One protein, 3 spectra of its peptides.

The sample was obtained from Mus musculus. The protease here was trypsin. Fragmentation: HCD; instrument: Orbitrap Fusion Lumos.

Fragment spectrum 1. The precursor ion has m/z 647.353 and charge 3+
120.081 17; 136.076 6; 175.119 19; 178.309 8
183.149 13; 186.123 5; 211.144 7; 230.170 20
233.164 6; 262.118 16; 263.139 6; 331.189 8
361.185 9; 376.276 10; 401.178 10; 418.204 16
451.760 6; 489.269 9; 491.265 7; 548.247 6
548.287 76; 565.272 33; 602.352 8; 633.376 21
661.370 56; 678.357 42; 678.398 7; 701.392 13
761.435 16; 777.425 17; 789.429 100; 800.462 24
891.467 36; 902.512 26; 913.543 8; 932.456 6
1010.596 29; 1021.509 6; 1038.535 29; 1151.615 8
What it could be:
- [TMT6plex]-SSSGLQIFNVLFGGER 99%
Peaks accounted for: {"y1": 175.119, "y3": 361.185, "y4": 418.204, "y5": 565.272, "y6": 678.357, "y7": 777.425, "y8": 891.467, "y9": 1038.535, "y10": 1151.615, "b3": 491.265, "b4": 548.287, "b5": 661.370, "b6": 789.429, "b7": 902.512, "y4-NH3": 401.178, "y5-NH3": 548.247, "y9-NH3": 1021.509, "a5": 633.376, "a6": 761.435, "int FN": 262.118, "immonium F": 120.081, "tag ion": 230.170}

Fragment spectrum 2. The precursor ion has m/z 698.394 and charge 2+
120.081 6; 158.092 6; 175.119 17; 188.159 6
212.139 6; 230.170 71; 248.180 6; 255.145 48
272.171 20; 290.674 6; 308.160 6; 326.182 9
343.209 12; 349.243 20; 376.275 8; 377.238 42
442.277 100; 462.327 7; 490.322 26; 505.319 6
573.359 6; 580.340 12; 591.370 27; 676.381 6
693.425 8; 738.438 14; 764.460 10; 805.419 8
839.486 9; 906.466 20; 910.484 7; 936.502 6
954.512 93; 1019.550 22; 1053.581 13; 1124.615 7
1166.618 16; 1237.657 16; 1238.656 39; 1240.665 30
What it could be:
- [TMT6plex]-FLTFTDVAPR 99%
Peaks accounted for: {"y1": 175.119, "y2": 272.171, "y3": 343.209, "y4": 442.277, "y7": 805.419, "y8": 906.466, "y9": 1019.550, "b1": 377.238, "b2": 490.322, "b3": 591.370, "b4": 738.438, "b5": 839.486, "b6": 954.512, "b7": 1053.581, "b8": 1124.615, "y1-NH3": 158.092, "y2-NH3": 255.145, "y3-NH3": 326.182, "b3-H2O": 573.359, "b6-H2O": 936.502, "a1": 349.243, "a2": 462.327, "immonium F": 120.081, "tag ion": 230.170}

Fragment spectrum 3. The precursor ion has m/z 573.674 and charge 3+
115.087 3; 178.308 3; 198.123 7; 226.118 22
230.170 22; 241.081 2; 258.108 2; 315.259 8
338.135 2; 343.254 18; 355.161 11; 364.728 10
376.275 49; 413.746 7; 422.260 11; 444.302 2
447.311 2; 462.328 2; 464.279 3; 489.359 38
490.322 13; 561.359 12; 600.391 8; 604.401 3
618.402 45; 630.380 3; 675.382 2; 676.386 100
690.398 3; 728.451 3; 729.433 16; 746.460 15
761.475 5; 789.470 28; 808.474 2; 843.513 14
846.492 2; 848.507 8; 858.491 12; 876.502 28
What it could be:
- [TMT6plex]-IFADLSPQEIK[TMT6plex] 99%
Peaks accounted for: {"y1": 376.275, "y2": 489.359, "y3": 618.402, "y4": 746.460, "y5": 843.513, "y5^2": 422.260, "b1": 343.254, "b2": 490.322, "b3": 561.359, "b4": 676.386, "b5": 789.470, "b6": 876.502, "y3-H2O": 600.391, "y4-H2O": 728.451, "y4-NH3": 729.433, "y4-H2O^2": 364.728, "y5-NH3^2": 413.746, "b6-H2O": 858.491, "a1": 315.259, "a2": 462.328, "a5": 761.475, "a6": 848.507, "int PQ-CO": 198.123, "int PQ": 226.118, "int QE": 258.108, "int PQE": 355.161, "tag ion": 230.170}

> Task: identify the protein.
Diamine oxidase [copper-containing] (Aoc1, Q8JZQ5).

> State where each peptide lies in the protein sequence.
IFADLSPQEIK (32-42), FLTFTDVAPR (181-190), SSSGLQIFNVLFGGER (330-345).

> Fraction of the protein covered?
Residue count: 37 covered of 751 total (5%).